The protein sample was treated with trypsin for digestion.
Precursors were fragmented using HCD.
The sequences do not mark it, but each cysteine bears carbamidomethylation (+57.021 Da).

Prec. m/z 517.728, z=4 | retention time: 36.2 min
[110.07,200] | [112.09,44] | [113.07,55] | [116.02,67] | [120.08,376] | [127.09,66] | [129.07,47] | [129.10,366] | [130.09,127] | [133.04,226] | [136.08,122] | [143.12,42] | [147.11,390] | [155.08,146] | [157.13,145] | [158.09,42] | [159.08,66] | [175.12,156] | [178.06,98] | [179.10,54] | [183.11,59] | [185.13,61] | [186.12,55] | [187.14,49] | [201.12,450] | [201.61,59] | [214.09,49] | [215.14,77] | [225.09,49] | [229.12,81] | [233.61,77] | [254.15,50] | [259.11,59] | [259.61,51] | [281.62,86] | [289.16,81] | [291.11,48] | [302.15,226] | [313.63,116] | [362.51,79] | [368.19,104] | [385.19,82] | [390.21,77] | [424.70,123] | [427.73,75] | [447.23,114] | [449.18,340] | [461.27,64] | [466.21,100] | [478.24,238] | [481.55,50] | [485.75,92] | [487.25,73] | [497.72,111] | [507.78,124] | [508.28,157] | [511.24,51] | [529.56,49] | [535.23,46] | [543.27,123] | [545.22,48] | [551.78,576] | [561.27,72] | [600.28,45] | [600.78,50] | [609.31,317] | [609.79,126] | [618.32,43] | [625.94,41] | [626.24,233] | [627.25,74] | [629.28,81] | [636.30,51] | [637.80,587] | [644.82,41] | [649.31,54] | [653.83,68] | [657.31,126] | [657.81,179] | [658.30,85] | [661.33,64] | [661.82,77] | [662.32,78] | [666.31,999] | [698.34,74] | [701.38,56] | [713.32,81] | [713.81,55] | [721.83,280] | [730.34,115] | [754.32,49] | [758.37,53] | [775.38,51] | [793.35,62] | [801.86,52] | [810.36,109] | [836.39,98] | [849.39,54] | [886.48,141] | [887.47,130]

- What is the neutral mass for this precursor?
  A neutral mass of 2066.883 Da follows from (m/z − 1.00728) × 4.

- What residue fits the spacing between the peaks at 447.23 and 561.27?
  They sit 114.04 apart, and that matches asparagine (N) (residue mass 114.04).

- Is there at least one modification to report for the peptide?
  Yes, modified as follows: oxidation on M4.

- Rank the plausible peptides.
  PGFM[+15.9949]CQGGDFTRHNGTGGR
Match probability: 98%

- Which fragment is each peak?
  y13++ at 666.31 | y12++ at 637.80 | y10++ at 551.78 | F immonium at 120.08 | b4 at 449.18 | y14-NH3++ at 721.83 | y9++ at 478.24 | b3 at 302.15 | C(cam) immonium at 133.04 | H immonium at 110.07 | y13-NH3++ at 657.81 | y1 at 175.12 | b2 at 155.08 | y13-H2O++ at 657.31 | y6-H2O at 543.27 | y14++ at 730.34 | y5 at 447.23 | y15++ at 810.36 | y10+++ at 368.19 | b4-CH4SO at 385.19 | y3 at 289.16 | y12-NH3++ at 629.28 | y4 at 390.21 | y8++ at 427.73 | y7 at 698.34 | y6 at 561.27 | a2 at 127.09 | internal-GT at 159.08 | y11-NH3++ at 600.78 | b13++ at 754.32 | y11-H2O++ at 600.28 | R-NH3 immonium at 112.09 | y1-NH3 at 158.09